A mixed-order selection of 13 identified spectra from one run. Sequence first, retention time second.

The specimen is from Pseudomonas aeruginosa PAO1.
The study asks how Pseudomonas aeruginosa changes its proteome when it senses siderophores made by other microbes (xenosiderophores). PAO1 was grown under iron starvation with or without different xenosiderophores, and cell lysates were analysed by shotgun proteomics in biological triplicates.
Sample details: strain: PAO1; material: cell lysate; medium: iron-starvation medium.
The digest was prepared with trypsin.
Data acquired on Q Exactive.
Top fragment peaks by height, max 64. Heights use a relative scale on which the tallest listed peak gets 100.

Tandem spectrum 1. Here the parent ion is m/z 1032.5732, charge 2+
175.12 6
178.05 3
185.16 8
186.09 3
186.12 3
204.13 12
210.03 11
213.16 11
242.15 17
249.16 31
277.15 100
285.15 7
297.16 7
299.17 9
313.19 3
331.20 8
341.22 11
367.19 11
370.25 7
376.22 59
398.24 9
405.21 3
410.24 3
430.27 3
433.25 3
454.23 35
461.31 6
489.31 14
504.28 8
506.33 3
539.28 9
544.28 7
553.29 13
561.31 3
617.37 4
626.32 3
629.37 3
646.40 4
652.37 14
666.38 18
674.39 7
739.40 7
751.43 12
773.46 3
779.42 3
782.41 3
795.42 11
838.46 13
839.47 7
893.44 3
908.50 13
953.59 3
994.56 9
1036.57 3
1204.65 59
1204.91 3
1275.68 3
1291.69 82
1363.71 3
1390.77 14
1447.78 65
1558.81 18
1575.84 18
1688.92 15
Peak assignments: y2 +GK at 204.13, y3 +Y at 367.19, y4 +S at 454.23, y5 +V at 553.29, y6 +L at 666.38, y7 +E at 795.42, y8 +L at 908.50, y9 +Q at 1036.57, y11 +PA at 1204.65, y12 +S at 1291.69, y13 +V at 1390.77, y14 +G at 1447.78, y15 +Q at 1575.84, y16 +L at 1688.92, b2 +YL at 277.15, b3 +V at 376.22, b4 +L at 489.31, b5 +Q at 617.37, b6 +G at 674.39, b7 +V at 773.46, y2-H2O at 186.12, y15-NH3 at 1558.81, y15-H2O(2+) at 779.42, a2 at 249.16, a4 at 461.31, int LV-CO at 185.16, int QG at 186.09, int LV at 213.16, int LQ at 242.15, int QGV at 285.15, int PAQ at 297.16, int LQG at 299.17, int AQL at 313.19, int VLQ at 341.22, int VLQG at 398.24, int PAQLE at 539.28, int PAQLEL at 652.37
Peptide call: YLVLQGVSPAQLELVSYGK
Assignment confidence: 99%
Not ruled out: none
Elution time: 121.5 minutes

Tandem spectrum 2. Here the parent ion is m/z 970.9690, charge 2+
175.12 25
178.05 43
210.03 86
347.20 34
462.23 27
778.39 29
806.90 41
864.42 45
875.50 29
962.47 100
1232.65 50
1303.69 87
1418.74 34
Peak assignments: y1 +R at 175.12, y3 +TA at 347.20, y4 +D at 462.23, y8 at 875.50, y11 +DEI at 1232.65, y12 +A at 1303.69, y14(2+) +HD at 778.39, y15(2+) +G at 806.90, y16(2+) +D at 864.42, precursor-NH3(2+) at 962.47
Peptide call: NVDGHDADEIKTAIDTAR
Assignment confidence: 99%
Not ruled out: none
Elution time: 99.8 minutes

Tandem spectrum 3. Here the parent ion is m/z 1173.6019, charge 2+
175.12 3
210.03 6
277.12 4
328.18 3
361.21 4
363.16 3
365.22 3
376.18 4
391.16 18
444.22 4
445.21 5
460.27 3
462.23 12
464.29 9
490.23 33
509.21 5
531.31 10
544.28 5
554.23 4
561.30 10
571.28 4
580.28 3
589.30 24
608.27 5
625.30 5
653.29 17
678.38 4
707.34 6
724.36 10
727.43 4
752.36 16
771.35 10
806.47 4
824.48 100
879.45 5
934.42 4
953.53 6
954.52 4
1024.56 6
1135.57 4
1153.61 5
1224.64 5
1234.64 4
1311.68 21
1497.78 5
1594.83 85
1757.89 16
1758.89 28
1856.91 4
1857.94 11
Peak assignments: y3 +VDK at 361.21, y4 +V at 460.27, y5 +A at 531.31, y7 +PV at 727.43, y8 +P at 824.48, y9 +E at 953.53, y10 +A at 1024.56, y11 +E at 1153.61, y12 +A at 1224.64, y13 +S at 1311.68, y15 +SV at 1497.78, y16 +P at 1594.83, y17 +Y at 1757.89, y17(2+) at 879.45, b4 at 391.16, b5 +V at 490.23, b6 +V at 589.30, b7 +Y at 752.36, y8-H2O at 806.47, a4 at 363.16, a5 at 462.23, a6 at 561.30, a7 at 724.36, int FE at 277.12, int EVV at 328.18, int PPVA at 365.22, int FEV at 376.18, int PPVAV at 464.29, y17 iso1 at 1758.89
Peptide call: GGFEVVYPSVSAEAEPPVAVVDK
Assignment confidence: 99%
Not ruled out: none
Elution time: 115.0 minutes

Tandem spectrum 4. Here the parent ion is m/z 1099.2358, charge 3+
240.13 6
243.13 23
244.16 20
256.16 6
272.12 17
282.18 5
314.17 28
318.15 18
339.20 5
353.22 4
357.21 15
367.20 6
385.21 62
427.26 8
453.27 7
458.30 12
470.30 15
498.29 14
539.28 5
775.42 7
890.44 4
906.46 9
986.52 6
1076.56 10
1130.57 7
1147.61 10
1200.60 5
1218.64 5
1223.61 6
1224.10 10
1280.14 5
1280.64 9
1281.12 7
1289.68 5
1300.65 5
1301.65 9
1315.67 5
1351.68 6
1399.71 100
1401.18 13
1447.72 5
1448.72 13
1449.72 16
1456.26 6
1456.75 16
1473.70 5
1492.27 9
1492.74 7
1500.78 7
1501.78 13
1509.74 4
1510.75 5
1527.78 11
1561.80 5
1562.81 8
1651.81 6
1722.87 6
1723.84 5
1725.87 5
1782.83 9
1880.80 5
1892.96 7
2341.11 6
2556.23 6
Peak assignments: y2 +PK at 244.16, y4 +TL at 458.30, y7 +TTD at 775.42, y8 +M at 906.46, y10 +GI at 1076.56, y11 +A at 1147.61, y12 +A at 1218.64, y13 +A at 1289.68, y21(2+) at 1130.57, y23(2+) +AD at 1223.61, y24(2+) +L at 1280.14, y25(2+) +A at 1315.67, y27(2+) +PA at 1399.71, b2 +IE at 243.13, b3 +A at 314.17, b4 +A at 385.21, b5 +L at 498.29, b4-H2O at 367.20, a4 at 357.21, a5 at 470.30, int PAA at 240.13, int AAL at 256.16, int EAA at 272.12, int ALP at 282.18, int AALP at 353.22, int PAALAD at 539.28, y24(2+) iso1 at 1280.64
Peptide call: IEAALPAALADLAEDRWAEAAAGIMTTDTLPK
Assignment confidence: 99%
Not ruled out: none
Elution time: 131.2 minutes

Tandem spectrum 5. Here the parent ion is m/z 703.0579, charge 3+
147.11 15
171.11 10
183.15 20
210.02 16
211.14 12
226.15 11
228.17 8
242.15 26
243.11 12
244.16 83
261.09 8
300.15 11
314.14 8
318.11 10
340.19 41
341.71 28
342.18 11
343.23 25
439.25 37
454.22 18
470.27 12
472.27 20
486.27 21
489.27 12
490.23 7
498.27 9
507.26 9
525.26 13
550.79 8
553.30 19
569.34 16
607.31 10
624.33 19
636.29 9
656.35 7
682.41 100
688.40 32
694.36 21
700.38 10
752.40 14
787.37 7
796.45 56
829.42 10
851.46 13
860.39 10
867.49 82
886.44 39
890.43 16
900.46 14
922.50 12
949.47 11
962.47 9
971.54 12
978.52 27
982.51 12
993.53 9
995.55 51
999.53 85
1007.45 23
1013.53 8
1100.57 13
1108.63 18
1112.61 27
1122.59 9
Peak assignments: y1 +K at 147.11, y2 +P at 244.16, y3 +V at 343.23, y4 +E at 472.27, y6 +PI at 682.41, y6(2+) at 341.71, y7 +N at 796.45, y8 +A at 867.49, y9 +Q at 995.55, y10 +L at 1108.63, b2 +VK at 228.17, b4 +NQ at 470.27, b5 +V at 569.34, b6 +M at 700.38, b7 +E at 829.42, b8 +G at 886.44, b9 +L at 999.53, b10 +L at 1112.61, b12(2+) +QA at 656.35, y2-H2O at 226.15, y9-NH3 at 978.52, y9-H2O(2+) at 489.27, b2-NH3 at 211.14, a9 at 971.54, int GL at 171.11, int LQ at 242.15, int NQ at 243.11, int ME at 261.09, int EGL at 300.15, int QAN at 314.14, int MEG at 318.11, int PIE at 340.19, int NQV at 342.18, int PIEV at 439.25
Peptide call: VKNQVMEGLLQANPIEVPK
Assignment confidence: 99%
Not ruled out: none
Elution time: 116.8 minutes

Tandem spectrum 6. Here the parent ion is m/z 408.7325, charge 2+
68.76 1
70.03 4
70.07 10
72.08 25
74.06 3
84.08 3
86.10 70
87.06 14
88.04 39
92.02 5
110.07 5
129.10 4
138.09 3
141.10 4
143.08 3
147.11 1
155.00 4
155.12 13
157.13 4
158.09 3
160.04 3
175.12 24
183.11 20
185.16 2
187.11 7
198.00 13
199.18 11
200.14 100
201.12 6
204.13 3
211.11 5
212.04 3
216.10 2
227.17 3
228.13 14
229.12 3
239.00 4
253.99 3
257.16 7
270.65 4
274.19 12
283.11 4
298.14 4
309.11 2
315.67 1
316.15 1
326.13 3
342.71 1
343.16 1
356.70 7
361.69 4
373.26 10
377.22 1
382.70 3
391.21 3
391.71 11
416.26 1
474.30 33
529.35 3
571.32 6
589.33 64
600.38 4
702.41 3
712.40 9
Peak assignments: y1 +R at 175.12, y2 +V at 274.19, y3 +V at 373.26, y4 +T at 474.30, y5 +D at 589.33, y6 +L at 702.41, b2 +NL at 228.13, b3 +D at 343.16, y1-NH3 at 158.09, y2-NH3 at 257.16, y5-H2O at 571.32, y6-H2O(2+) at 342.71, b2-NH3 at 211.11, b3-NH3 at 326.13, a1 at 87.06, a2 at 200.14, int TV-H2O at 183.11, int TV at 201.12, int LD at 229.12, int DTV-H2O at 298.14, int DTV at 316.15, Imm-V at 72.08, Imm-T at 74.06, Imm-L/I at 86.10, Imm-D at 88.04
Peptide call: NLDTVVR
Assignment confidence: 99%
Not ruled out: none
Elution time: 49.5 minutes

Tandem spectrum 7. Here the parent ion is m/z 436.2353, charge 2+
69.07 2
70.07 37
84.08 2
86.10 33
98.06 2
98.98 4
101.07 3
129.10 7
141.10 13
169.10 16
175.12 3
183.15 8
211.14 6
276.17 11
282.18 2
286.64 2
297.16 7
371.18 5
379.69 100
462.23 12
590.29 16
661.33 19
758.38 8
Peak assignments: y1 +R at 175.12, y2 +T at 276.17, y4 +GE at 462.23, y5 +Q at 590.29, y6 +A at 661.33, y7 +P at 758.38, y7(2+) at 379.69, b2 +IP at 211.14, b3 +A at 282.18, y5-H2O(2+) at 286.64, y7-NH3(2+) at 371.18, a2 at 183.15, int PA-CO at 141.10, int PA at 169.10, int PAQ at 297.16, Imm-P at 70.07, Imm-L/I at 86.10, Imm-Q at 101.07
Peptide call: IPAQGETR
Assignment confidence: 99%
Not ruled out: none
Elution time: 23.7 minutes

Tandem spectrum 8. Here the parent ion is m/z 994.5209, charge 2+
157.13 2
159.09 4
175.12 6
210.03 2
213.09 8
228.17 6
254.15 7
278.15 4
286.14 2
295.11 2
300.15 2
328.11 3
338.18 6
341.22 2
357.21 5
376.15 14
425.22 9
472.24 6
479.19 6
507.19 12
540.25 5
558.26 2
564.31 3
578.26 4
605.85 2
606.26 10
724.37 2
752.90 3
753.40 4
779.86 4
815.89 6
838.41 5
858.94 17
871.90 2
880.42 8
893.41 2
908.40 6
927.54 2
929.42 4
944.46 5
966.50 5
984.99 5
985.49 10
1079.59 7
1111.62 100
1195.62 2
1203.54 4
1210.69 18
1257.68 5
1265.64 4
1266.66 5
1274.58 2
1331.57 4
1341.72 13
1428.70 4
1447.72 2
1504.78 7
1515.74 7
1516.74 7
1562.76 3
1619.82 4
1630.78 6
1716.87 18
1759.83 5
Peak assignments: y1 +R at 175.12, y4 +FLE at 564.31, y7 +HLL at 927.54, y9 +PS at 1111.62, y10 +V at 1210.69, y10(2+) at 605.85, y11 +M at 1341.72, y12 +Y at 1504.78, y12(2+) at 752.90, y13 +D at 1619.82, y14 +P at 1716.87, y14(2+) at 858.94, b3-H2O at 254.15, int PD at 213.09, int YM at 295.11, int SHL at 338.18, int PDY at 376.15, int PDYM at 507.19, int PDYMV at 606.26, y12(2+) iso1 at 753.40
Peptide call: ASLPDYMVPSHLLFLER
Assignment confidence: 99%
Not ruled out: none
Elution time: 126.4 minutes

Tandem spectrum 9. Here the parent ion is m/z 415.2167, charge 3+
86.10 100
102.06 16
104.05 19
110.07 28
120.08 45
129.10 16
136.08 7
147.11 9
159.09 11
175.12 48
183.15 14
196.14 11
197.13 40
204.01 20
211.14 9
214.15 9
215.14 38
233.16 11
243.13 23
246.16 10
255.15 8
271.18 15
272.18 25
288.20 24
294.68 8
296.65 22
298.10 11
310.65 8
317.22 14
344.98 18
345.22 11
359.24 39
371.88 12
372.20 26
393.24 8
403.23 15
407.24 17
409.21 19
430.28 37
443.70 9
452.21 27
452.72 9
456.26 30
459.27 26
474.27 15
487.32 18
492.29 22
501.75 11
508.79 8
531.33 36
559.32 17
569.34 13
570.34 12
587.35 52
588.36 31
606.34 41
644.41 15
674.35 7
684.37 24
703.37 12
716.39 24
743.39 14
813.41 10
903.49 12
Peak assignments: y1 +R at 175.12, y2 +A at 246.16, y3 +V at 345.22, y4 +N at 459.27, y5 +F at 606.34, y6 +H at 743.39, y6(2+) at 372.20, y7(2+) +C[+57.0215] at 452.21, y8(2+) +V at 501.75, y7-NH3(2+) at 443.70, b5-H2O(2+) at 310.65, a2 at 214.15, precursor-H2O(3+) at 409.21, Imm-L/I at 86.10, Imm-H at 110.07, Imm-F at 120.08
Peptide call: QLVC[+57.0215]HFNVAR
Assignment confidence: 99%
Not ruled out: none
Likely co-fragmented peptide: LRGELDEAALR/3 at m/z 414.90, with y2 at 288.20, y3 at 359.24, y4 at 430.28, b4 at 456.26, y5 at 559.32, b5 at 569.34, y6 at 674.35, b6 at 684.37, b7 at 813.41
Elution time: 71.7 minutes

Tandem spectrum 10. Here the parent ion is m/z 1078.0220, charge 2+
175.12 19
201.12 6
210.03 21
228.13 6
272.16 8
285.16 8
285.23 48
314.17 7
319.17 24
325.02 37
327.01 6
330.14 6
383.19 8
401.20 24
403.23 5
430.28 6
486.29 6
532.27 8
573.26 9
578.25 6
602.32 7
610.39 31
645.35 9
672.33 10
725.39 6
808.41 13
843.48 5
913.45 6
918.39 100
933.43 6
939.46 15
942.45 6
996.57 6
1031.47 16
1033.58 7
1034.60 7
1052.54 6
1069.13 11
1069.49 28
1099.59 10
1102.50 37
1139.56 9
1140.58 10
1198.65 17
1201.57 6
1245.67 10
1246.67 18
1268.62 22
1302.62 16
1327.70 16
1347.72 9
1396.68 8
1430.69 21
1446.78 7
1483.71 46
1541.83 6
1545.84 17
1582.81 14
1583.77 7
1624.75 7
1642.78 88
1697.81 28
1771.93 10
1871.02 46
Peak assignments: y1 +R at 175.12, y3 +ID at 403.23, y4 +E at 532.27, y5 +L at 645.35, y6 +Y at 808.41, y7 +M at 939.46, y8 +L at 1052.54, y9 +S at 1139.56, y10 +E at 1268.62, y11 +Q at 1396.68, y12 +S at 1483.71, y14 +DV at 1697.81, y15(2+) +K at 913.45, b4 at 330.14, b6 +KD at 573.26, b7 +V at 672.33, precursor-NH3(2+) at 1069.49, y9 iso1 at 1140.58
Peptide call: GSQGKDVSQESLMYLEIDR
Assignment confidence: 99%
Not ruled out: none
Elution time: 105.0 minutes

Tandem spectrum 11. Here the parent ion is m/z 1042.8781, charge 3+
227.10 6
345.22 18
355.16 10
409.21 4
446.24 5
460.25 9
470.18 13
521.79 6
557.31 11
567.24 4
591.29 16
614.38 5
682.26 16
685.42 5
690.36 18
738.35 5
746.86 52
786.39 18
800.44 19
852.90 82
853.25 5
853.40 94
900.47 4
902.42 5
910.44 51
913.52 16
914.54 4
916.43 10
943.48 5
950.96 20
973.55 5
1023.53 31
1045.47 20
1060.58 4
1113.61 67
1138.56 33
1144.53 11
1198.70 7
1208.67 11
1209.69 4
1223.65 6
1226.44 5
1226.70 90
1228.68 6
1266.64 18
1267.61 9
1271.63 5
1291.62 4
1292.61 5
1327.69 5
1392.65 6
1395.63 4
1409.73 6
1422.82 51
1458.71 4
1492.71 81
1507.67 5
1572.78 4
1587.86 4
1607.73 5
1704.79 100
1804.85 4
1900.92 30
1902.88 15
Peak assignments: y3 +AVR at 345.22, y4 +D at 460.25, y5 +M at 591.29, y6 +V at 690.36, y8 +GY at 910.44, y9 +L at 1023.53, y10 +D at 1138.56, y11 +Q at 1266.64, y12 +E at 1395.63, y13 +P at 1492.71, y13(2+) at 746.86, y14 +D at 1607.73, y15 +P at 1704.79, y15(2+) at 852.90, y16(2+) +V at 902.42, y17 +P at 1900.92, y17(2+) at 950.96, b6 at 614.38, b7 +A at 685.42, b8 +D at 800.44, b9 +I at 913.52, b10(2+) +E at 521.79, b11 +A at 1113.61, b11(2+) at 557.31, b12 +L at 1226.70, b14 +PV at 1422.82, y13-NH3(2+) at 738.35, b12-H2O at 1208.67, b12-NH3 at 1209.69, a12 at 1198.70, int PE at 227.10, int PEQ at 355.16, int PVPD at 409.21, int DPEQ at 470.18, int PDPEQ at 567.24, int PDPEQD at 682.26, y15(2+) iso1 at 853.40
Peptide call: KVVSSLADIEALPVPDPEQDLGYVMDAVR
Assignment confidence: 99%
Not ruled out: none
Elution time: 130.8 minutes

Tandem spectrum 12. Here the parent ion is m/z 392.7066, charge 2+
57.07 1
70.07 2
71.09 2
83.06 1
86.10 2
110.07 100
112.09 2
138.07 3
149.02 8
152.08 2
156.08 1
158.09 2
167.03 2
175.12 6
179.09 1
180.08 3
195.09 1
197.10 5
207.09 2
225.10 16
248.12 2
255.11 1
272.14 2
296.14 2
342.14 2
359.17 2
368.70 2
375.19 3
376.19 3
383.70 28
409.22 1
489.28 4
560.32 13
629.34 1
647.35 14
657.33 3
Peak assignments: y1 +R at 175.12, y3 +SN at 376.19, y4 +L at 489.28, y5 +A at 560.32, y6 +S at 647.35, b2 +HS at 225.10, b3 +A at 296.14, b4 +L at 409.22, y1-NH3 at 158.09, y2-NH3 at 272.14, y3-NH3 at 359.17, y6-H2O at 629.34, b2-H2O at 207.09, a2 at 197.10, precursor-H2O(2+) at 383.70, Imm-L/I at 86.10, Imm-H at 110.07, Imm-R-NH3 at 112.09
Peptide call: HSALSNR
Assignment confidence: 99%
Not ruled out: none
Elution time: 10.3 minutes

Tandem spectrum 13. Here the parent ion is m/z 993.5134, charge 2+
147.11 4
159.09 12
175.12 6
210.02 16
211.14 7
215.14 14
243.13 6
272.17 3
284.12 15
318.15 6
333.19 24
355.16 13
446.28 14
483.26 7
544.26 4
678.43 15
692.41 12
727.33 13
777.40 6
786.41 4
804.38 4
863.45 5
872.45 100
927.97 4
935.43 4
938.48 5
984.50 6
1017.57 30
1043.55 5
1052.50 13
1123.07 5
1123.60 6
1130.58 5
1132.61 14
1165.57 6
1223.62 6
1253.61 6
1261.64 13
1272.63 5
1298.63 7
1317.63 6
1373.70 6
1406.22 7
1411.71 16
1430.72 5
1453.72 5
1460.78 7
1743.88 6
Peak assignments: y1 +K at 147.11, y2 +W at 333.19, y3 +L at 446.28, y5 +FV at 692.41, y8 +PLD at 1017.57, y9 +D at 1132.61, y10 +E at 1261.64, y12 +AK at 1460.78, y15 +PGE at 1743.88, y15(2+) at 872.45, b2 +IE at 243.13, y13-H2O(2+) at 786.41, y15-H2O(2+) at 863.45, y16-H2O(2+) at 927.97, a2 at 215.14, precursor-H2O(2+) at 984.50, int PL at 211.14, int EPG at 284.12, int PGEA at 355.16, int PGEAK at 483.26, Imm-W at 159.09
Peptide call: IEPGEAKEDPLDFVLWK
Assignment confidence: 99%
Not ruled out: none
Elution time: 122.7 minutes